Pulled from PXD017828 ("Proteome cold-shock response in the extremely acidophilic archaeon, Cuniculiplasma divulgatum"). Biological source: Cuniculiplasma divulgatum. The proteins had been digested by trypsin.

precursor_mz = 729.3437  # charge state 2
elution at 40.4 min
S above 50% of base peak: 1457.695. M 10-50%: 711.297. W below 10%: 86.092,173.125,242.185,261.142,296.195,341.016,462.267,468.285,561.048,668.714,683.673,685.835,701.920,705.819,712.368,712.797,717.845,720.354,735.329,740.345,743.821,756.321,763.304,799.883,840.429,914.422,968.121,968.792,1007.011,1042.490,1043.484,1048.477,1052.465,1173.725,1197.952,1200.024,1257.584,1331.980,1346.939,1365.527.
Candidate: LSTNSDQSYSISR
Est. probability: 90%
Modified residues: none
Monoisotopic mass: 1456.6794 Da
Precursor error: -4.5 ppm
Bonds covered: 5 of 12
Species: Cuniculiplasma divulgatum
Stretches of unproven order: L1-S2, T3-N4, S5-D6, S8-Y9, S10-R13
Peak assignments: 1457.695: parent+, 462.267: y4+, 712.368: y6+, 840.429: y7+, 720.354: parent-H2O++, 1257.584: y11+, 1043.484: y9+ M+1, 1042.490: y9+